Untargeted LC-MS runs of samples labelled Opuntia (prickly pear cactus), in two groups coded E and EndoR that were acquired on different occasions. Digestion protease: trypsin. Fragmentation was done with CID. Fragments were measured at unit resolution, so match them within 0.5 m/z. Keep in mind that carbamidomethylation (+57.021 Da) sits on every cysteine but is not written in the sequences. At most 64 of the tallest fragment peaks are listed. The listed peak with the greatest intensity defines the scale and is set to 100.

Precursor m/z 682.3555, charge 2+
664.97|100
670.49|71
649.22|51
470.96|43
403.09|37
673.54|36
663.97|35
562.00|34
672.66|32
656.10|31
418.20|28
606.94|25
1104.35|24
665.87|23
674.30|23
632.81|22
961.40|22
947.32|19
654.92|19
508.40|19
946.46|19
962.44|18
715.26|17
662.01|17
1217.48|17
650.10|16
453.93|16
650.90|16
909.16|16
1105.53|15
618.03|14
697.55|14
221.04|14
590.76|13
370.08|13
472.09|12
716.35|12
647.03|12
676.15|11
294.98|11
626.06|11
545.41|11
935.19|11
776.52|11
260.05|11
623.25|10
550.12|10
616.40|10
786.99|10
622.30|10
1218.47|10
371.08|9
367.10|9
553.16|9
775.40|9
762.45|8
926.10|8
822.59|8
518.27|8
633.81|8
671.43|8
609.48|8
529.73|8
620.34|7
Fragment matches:
mz,ion
418.20,y4
715.26,y7 +PAE
961.40,y9 +FV
403.09,b3 +RMD
550.12,b4 +F
649.22,b5 +V
946.46,b8 +PAE
1104.35,b10 +SA
1217.48,b11 +I
609.48,b11^2
529.73,y10-H2O^2
260.05,a2 or y2
673.54,precursor-H2O^2
650.10,b5+i
1105.53,b10+i
1218.47,b11+i
Peptide: RMDFVPAESAIK, 99%
Modifications: none
Formula: C60H98N16O18S
Precursor error: -0.1 ppm
Intensity explained: 27%
Neutral mass: 1362.696 Da
Order not fixed by the main ion series: R1-D3, P6-E8, S9-A10